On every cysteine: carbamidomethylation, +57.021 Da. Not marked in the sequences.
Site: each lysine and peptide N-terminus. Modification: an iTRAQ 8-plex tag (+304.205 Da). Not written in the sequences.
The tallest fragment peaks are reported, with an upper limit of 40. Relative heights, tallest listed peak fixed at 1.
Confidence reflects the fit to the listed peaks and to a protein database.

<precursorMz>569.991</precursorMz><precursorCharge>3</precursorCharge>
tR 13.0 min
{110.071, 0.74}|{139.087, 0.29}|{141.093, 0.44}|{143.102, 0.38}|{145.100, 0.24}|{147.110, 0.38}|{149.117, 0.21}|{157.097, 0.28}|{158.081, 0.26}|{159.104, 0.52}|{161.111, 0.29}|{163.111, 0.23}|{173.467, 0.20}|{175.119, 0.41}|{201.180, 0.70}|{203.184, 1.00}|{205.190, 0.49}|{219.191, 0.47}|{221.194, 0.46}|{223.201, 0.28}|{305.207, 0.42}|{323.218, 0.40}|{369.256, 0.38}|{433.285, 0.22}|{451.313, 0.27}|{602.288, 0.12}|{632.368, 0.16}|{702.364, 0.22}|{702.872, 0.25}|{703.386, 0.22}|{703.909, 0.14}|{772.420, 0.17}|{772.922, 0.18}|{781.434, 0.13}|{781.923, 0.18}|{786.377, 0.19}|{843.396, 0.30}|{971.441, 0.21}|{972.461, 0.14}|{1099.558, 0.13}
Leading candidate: KQGPSGPSGER
Estimated confidence: 75%
Competing matches: anything else [25%]
Precursor neutral mass: 1706.951 Da
Peaks accounted for: y1 at 175.119; b1^2+ at 369.256; b2^2+ at 433.285; y6 at 602.288; y8 at 786.377; y9 at 843.396; y10 at 971.441

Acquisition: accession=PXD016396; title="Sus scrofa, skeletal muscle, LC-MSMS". The sample was obtained from Sus scrofa domesticus. Protein digestion was performed with trypsin. The instrument was Orbitrap Fusion, and the fragmentation method was HCD.